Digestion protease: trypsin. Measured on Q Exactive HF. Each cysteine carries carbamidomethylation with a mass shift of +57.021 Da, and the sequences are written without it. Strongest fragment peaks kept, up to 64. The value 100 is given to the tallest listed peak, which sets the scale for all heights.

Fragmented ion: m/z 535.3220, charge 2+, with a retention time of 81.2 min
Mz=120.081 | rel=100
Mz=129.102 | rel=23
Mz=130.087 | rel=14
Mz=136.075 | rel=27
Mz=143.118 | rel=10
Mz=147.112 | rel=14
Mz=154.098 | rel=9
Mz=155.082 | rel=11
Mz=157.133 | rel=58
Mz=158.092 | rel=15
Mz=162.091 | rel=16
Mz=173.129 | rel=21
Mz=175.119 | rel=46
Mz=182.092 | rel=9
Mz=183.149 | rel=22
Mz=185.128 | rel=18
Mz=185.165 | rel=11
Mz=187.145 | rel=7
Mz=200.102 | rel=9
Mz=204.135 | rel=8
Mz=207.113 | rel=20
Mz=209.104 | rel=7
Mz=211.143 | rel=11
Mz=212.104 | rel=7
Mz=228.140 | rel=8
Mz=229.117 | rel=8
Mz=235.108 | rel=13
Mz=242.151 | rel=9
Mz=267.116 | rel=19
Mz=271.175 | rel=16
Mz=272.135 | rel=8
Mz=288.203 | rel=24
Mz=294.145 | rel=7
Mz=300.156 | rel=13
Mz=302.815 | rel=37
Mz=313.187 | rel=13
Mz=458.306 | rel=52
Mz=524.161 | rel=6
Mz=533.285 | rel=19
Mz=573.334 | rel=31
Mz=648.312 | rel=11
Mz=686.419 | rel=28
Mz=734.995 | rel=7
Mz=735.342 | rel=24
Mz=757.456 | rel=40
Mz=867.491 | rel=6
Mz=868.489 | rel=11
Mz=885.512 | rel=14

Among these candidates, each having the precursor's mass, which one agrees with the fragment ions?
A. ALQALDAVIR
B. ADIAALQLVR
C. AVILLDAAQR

Chosen: A (ALQALDAVIR). The b and y ions that match come to 9 for A, 2 for B and 1 for C.

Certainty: very high
Assigned peaks:
157.133	a2
158.092	y1-NH3
175.119	y1
185.128	b2
200.102	QA internal
229.117	LD internal
242.151	LQ internal
271.175	y2-NH3
288.203	y2
300.156	ALD internal
313.187	b3
458.306	y4
573.334	y5
686.419	y6
757.456	y7
868.489	y8-NH3
885.512	y8